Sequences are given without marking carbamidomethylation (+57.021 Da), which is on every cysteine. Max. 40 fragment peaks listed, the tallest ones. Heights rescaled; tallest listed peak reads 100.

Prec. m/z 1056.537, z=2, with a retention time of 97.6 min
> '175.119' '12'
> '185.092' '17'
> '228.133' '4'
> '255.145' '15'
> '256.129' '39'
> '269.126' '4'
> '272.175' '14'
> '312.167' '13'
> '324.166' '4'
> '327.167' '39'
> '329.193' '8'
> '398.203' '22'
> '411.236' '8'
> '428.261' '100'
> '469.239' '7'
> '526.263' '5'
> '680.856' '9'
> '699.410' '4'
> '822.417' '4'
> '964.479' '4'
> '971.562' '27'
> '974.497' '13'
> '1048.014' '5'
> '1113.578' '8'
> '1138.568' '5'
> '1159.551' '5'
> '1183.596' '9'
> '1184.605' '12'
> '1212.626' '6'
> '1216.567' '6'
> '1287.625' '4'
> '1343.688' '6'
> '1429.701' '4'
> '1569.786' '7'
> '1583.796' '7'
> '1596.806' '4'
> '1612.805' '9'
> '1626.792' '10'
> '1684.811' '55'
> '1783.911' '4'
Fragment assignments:
175.119,y1+
185.092,b2+
228.133,a3+
255.145,y2-NH3+
256.129,b3+
272.175,y2+
312.167,y3-NH3+
327.167,b4+
329.193,y3+
398.203,b5+
411.236,y4-NH3+
428.261,y4+
469.239,b6+
526.263,b7+
680.856,y12++
822.417,y15++
974.497,y9+
1048.014,precursor-NH3++
1113.578,y10-NH3+
1138.568,b12+
1343.688,y12-NH3+
1569.786,b16+
1626.792,y15-NH3+
1684.811,b17+
Hits: {"[Acetyl]-AAAAAAGPEMVRGQVFDVGPR": "99%"}
PTMs: acetylation on the N-terminus; Calculated monoisotopic mass: 2111.0582 Da; Matched intensity: 79%; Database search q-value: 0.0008; Precursor neutral mass: 2111.059 Da; Order not fixed by the main ion series: A1-A2, P8-E9, M10-R12, G13-F16

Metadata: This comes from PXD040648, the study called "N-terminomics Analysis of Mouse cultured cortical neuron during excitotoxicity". Organism: Mus musculus. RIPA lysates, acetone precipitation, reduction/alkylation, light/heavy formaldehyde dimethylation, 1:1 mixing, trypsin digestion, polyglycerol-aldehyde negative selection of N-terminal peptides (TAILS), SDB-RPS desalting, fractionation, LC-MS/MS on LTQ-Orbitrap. Recorded for this sample: strain: C57BL/6; material: primary cortical neurons (embryonic, 7 days in vitro); medium: neurobasal medium with B27; extract: N-terminal peptide enrichment (TAILS); fraction: fraction 1. Proteins were cut into peptides with trypsin. Instrument and fragmentation method: LTQ Orbitrap, HCD.